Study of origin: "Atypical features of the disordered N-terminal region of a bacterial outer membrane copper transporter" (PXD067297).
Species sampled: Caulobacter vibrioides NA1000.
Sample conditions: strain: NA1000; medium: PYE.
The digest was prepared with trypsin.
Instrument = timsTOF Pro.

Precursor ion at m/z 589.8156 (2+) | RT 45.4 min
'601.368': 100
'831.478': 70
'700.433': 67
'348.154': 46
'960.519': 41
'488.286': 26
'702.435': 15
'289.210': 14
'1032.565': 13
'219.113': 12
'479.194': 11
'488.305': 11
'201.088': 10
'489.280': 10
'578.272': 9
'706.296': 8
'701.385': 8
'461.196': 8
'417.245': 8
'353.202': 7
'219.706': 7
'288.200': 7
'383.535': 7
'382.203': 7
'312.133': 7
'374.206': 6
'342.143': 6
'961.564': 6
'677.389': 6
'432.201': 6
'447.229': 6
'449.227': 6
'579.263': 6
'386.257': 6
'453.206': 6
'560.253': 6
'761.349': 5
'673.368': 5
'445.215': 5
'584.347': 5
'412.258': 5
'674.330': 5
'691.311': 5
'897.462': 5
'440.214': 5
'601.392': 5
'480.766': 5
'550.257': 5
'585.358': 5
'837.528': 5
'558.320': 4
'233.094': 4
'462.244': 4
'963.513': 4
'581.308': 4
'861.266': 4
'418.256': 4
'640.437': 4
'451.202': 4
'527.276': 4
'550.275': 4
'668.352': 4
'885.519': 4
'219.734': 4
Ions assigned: {"288.200": "y2 +LR", "417.245": "y3 +E", "488.286": "y4 +A", "601.368": "y5 +L", "700.433": "y6 +V", "831.478": "y7 +M", "960.519": "y8 +E", "480.766": "y8++", "219.113": "b2 +FA", "348.154": "b3 +E", "479.194": "b4 +M", "578.272": "b5 +V", "584.347": "y5-NH3", "560.253": "b5-H2O", "451.202": "a4", "581.308": "precursor-NH3++", "201.088": "int. AE"}
Possible peptides:
#1 FAEMVLAELR	99%
Precursor mass error: +0.1 ppm
Bond coverage: 7 of 9
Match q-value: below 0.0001
Stretches of unproven order: F1-A2, L9-R10